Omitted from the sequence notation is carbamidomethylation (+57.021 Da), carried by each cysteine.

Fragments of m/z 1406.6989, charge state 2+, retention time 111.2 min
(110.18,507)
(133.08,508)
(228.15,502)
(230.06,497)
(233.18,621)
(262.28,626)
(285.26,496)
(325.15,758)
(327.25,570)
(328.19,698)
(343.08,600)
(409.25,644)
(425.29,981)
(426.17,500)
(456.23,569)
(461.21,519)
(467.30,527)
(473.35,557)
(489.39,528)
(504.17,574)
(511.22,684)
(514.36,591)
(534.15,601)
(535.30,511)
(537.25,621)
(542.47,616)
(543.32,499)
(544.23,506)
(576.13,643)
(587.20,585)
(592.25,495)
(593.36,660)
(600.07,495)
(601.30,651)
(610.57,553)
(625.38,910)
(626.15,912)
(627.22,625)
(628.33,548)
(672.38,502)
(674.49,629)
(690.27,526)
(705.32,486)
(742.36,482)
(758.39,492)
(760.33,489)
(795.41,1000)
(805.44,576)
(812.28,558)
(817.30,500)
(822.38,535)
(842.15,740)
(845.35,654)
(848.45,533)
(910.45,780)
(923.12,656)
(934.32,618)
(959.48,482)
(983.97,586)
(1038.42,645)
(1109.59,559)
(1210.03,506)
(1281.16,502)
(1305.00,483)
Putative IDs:
- GTDYPDPVQAAFIAEQAGADGITVHLR (probable, 90%)
Mods: none
Formula: C124H190N34O41
Calculated mass: 2811.3828 Da
Peak assignments:
(110.18,507) (none)
(133.08,508) (none)
(228.15,502) (none)
(230.06,497) (none)
(233.18,621) (none)
(262.28,626) (none)
(285.26,496) (none)
(325.15,758) (none)
(327.25,570) (none)
(328.19,698) (none)
(343.08,600) (none)
(409.25,644) (none)
(425.29,981) (y3)
(426.17,500) (none)
(456.23,569) (none)
(461.21,519) (none)
(467.30,527) (none)
(473.35,557) (none)
(489.39,528) (none)
(504.17,574) (none)
(511.22,684) (none)
(514.36,591) (none)
(534.15,601) (b5)
(535.30,511) (none)
(537.25,621) (none)
(542.47,616) (none)
(543.32,499) (none)
(544.23,506) (none)
(576.13,643) (none)
(587.20,585) (none)
(592.25,495) (none)
(593.36,660) (none)
(600.07,495) (none)
(601.30,651) (none)
(610.57,553) (none)
(625.38,910) (y5)
(626.15,912) (none)
(627.22,625) (none)
(628.33,548) (none)
(672.38,502) (none)
(674.49,629) (none)
(690.27,526) (none)
(705.32,486) (none)
(742.36,482) (none)
(758.39,492) (none)
(760.33,489) (none)
(795.41,1000) (y7)
(805.44,576) (none)
(812.28,558) (none)
(817.30,500) (none)
(822.38,535) (none)
(842.15,740) (none)
(845.35,654) (b8)
(848.45,533) (none)
(910.45,780) (y8)
(923.12,656) (none)
(934.32,618) (none)
(959.48,482) (none)
(983.97,586) (none)
(1038.42,645) (y10)
(1109.59,559) (y11)
(1210.03,506) (none)
(1281.16,502) (none)
(1305.00,483) (none)

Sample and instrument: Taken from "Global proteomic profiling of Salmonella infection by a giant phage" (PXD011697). In terms of species, the sample is from Salmonella phage SPN3US. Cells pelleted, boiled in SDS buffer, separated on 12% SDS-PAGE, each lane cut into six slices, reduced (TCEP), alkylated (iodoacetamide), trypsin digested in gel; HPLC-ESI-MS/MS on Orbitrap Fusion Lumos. Sample conditions: material: cells; medium: M9CA medium with glucose. Digestion of the proteins employed trypsin. The mass spectrometer was Orbitrap Fusion Lumos. The fragment scans are low resolution (about ±0.5 m/z).